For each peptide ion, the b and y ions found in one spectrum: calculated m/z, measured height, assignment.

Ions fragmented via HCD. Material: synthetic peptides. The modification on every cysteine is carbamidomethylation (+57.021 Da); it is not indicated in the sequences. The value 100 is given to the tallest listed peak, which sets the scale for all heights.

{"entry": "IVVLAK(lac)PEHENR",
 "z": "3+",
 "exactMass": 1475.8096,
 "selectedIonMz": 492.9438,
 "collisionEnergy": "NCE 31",
 "x": [781.359, 213.160, 175.119, 632.836, 583.302, 391.183, 526.760, 555.263, 1052.512, 491.241, 289.162, 981.475, 312.228, 682.370, 278.135, 418.204, 342.657, 1165.596, 461.784, 425.312],
 "i": [100, 73, 56, 42, 19, 19, 16, 13, 13, 12, 8, 7, 7, 6, 6, 2, 2, 2, 1, 1],
 "ann": ["y_6+", "b_2+", "y_1+", "y_10++", "y_9++", "y_6++", "y_8++", "y_4+", "y_8+", "y_7++", "y_2+", "y_7+", "b_3+", "y_11++", "y_4++", "y_3+", "y_5++", "y_9+", "b_8++", "b_4+"]}

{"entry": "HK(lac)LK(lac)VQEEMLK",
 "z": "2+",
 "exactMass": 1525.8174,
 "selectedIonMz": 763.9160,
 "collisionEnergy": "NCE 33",
 "x": [147.113, 338.182, 1267.635, 260.197, 1189.650, 504.280, 634.321, 750.451, 1136.595, 1380.719, 651.382, 1076.566, 451.266, 878.509, 876.450, 1389.766, 777.381],
 "i": [100, 77, 49, 46, 36, 29, 22, 20, 19, 18, 17, 15, 13, 12, 12, 10, 8],
 "ann": ["y_1+", "b_2+", "b_9+", "y_2+", "y_9+", "b_7++", "b_9++", "b_5+", "b_8+", "b_10+", "b_4+", "y_8+", "b_3+", "b_6+", "y_7+", "y_10+", "y_6+"]}

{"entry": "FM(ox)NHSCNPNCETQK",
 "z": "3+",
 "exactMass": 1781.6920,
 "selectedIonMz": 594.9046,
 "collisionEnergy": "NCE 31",
 "x": [376.219, 633.245, 147.113, 505.262, 317.126, 275.171, 665.292],
 "i": [100, 73, 44, 39, 25, 24, 6],
 "ann": ["y_3+", "b_5+", "y_1+", "y_4+", "b_5++", "y_2+", "y_5+"]}

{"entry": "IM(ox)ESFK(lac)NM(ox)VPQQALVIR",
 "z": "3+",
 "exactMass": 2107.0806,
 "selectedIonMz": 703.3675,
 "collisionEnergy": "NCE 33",
 "x": [924.562, 462.785, 543.236, 175.119, 699.451, 261.127, 827.510, 571.393, 938.429, 1023.631, 412.697, 641.296, 824.386, 387.271, 288.203, 469.718, 624.270, 500.355, 1085.464, 390.169, 477.201, 512.319],
 "i": [100, 13, 12, 11, 11, 10, 7, 7, 7, 6, 6, 5, 4, 4, 4, 4, 3, 3, 3, 3, 2, 1],
 "ann": ["y_8+", "y_8++", "b_8++", "y_1+", "y_6+", "b_2+", "y_7+", "y_5+", "b_7+", "y_9+", "b_6++", "b_10++", "b_6+", "y_3+", "y_2+", "b_7++", "b_5+", "y_4+", "b_8+", "b_3+", "b_4+", "y_9++"]}

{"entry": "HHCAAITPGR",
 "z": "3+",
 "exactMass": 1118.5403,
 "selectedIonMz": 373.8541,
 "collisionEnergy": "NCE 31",
 "x": [329.193, 430.241, 577.230, 543.325, 253.600, 175.119, 275.125, 289.119, 165.100, 506.193, 218.082, 690.314, 614.362, 435.156, 232.140, 396.185, 215.624, 272.166, 345.661, 138.066, 423.219, 473.222, 491.748, 791.362, 685.399],
 "i": [100, 65, 62, 41, 40, 34, 34, 32, 24, 23, 19, 16, 12, 10, 10, 9, 5, 5, 3, 2, 2, 1, 1, 1, 1],
 "ann": ["y_3+", "y_4+", "b_5+", "y_5+", "b_4++", "y_1+", "b_2+", "b_5++", "y_3++", "b_4+", "b_3++", "b_6+", "y_6+", "b_3+", "y_2+", "b_7++", "y_4++", "y_5++", "b_6++", "b_2++", "y_8++", "b_9++", "y_9++", "b_7+", "y_7+"]}

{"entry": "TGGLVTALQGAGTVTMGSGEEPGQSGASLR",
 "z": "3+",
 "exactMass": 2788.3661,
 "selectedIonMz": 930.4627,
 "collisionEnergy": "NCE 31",
 "x": [872.458, 436.733, 1331.619, 590.326, 1001.501, 428.250, 329.182, 1187.565, 216.098, 175.119, 503.294, 375.235, 1274.597, 713.419, 1130.544, 841.478, 775.406, 718.384, 1563.707, 600.335, 1462.659, 969.536, 159.076, 529.298, 1127.605, 288.203, 898.499, 1026.558, 446.272, 1327.722, 1226.674, 666.313, 1820.844, 637.802, 1662.775, 1515.784, 359.696, 388.206, 1095.526, 1763.823, 974.955, 946.444, 910.926, 1788.880, 782.357],
 "i": [100, 32, 19, 19, 19, 18, 18, 15, 13, 10, 9, 8, 8, 8, 8, 8, 7, 6, 5, 5, 5, 5, 5, 4, 4, 3, 3, 2, 1, 1, 1, 1, 1, 1, 1, 1, 1, 1, 1, 1, 1, 1, 1, 1, 1],
 "ann": ["y_9+", "y_9++", "y_14+", "y_6+", "y_10+", "b_5+", "b_4+", "y_12+", "b_3+", "y_1+", "y_5+", "y_3+", "y_13+", "b_8+", "y_11+", "b_9+", "y_8+", "y_7+", "y_16+", "b_7+", "y_15+", "b_11+", "b_2+", "b_6+", "b_13+", "y_2+", "b_10+", "b_12+", "y_4+", "b_15+", "b_14+", "y_14++", "y_19+", "y_13++", "y_17+", "b_17+", "y_7++", "y_8++", "y_23++", "y_18+", "y_21++", "y_20++", "y_19++", "b_20+", "y_16++"]}

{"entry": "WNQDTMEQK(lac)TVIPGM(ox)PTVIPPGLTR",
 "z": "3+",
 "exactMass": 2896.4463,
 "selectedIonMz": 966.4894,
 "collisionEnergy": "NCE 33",
 "x": [640.378, 1050.631, 175.119, 753.462, 852.530, 1351.740, 320.692, 676.374, 543.325, 301.130],
 "i": [100, 92, 32, 22, 17, 16, 14, 12, 11, 8],
 "ann": ["y_6+", "y_10+", "y_1+", "y_7+", "y_8+", "y_13+", "y_6++", "y_13++", "y_5+", "b_2+"]}

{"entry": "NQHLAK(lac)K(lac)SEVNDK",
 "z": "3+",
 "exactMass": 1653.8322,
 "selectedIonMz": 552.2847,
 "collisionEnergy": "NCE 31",
 "x": [691.326, 564.289, 764.405, 475.251, 493.252, 376.183, 604.294, 891.442, 147.113, 262.140, 380.168, 546.283, 446.225, 482.764, 526.280, 697.357, 964.521, 706.873, 243.109, 1162.595, 382.706, 581.801, 1091.558, 346.167, 1275.679, 590.801, 1051.553, 302.650, 190.587, 640.336, 282.648, 770.902],
 "i": [100, 48, 40, 39, 34, 34, 33, 33, 25, 21, 21, 18, 8, 8, 7, 5, 5, 5, 5, 4, 3, 3, 3, 3, 2, 2, 1, 1, 1, 1, 1, 1],
 "ann": ["y_6+", "b_5+", "b_6+", "y_4+", "b_4+", "y_3+", "y_5+", "y_7+", "y_1+", "y_2+", "b_3+", "y_8++", "y_7++", "b_7++", "b_8++", "b_11++", "b_7+", "y_11++", "b_2+", "y_9+", "b_6++", "y_9++", "y_8+", "y_6++", "y_10+", "b_9++", "b_8+", "y_5++", "b_3++", "b_10++", "b_5++", "y_12++"]}

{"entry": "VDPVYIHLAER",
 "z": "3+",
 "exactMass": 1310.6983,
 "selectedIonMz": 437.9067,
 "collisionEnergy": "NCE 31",
 "x": [625.342, 901.489, 549.309, 215.103, 313.174, 451.248, 488.283, 500.782, 738.426, 375.199, 175.119, 1000.557, 369.716, 312.155, 304.162, 606.822, 244.645, 411.224, 569.301],
 "i": [100, 94, 83, 76, 70, 68, 64, 55, 55, 49, 41, 26, 21, 13, 11, 9, 2, 1, 1],
 "ann": ["y_5+", "y_7+", "y_9++", "b_2+", "y_5++", "y_7++", "y_4+", "y_8++", "y_6+", "y_3+", "y_1+", "y_8+", "y_6++", "b_3+", "y_2+", "y_10++", "y_4++", "b_4+", "b_10++"]}

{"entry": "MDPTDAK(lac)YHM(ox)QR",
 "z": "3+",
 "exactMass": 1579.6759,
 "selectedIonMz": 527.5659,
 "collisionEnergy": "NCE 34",
 "x": [587.272, 619.285, 667.812, 750.335, 175.119, 247.075, 568.761, 511.248, 450.213, 950.451, 1136.515, 303.178, 1021.488, 475.729, 725.325, 1237.563, 375.671, 294.140],
 "i": [100, 97, 78, 70, 56, 55, 52, 43, 33, 25, 24, 20, 18, 16, 11, 11, 6, 6],
 "ann": ["y_4+", "y_9++", "y_10++", "y_5+", "y_1+", "b_2+", "y_8++", "y_7++", "y_3+", "y_6+", "y_8+", "y_2+", "y_7+", "y_6++", "y_11++", "y_9+", "y_5++", "y_4++"]}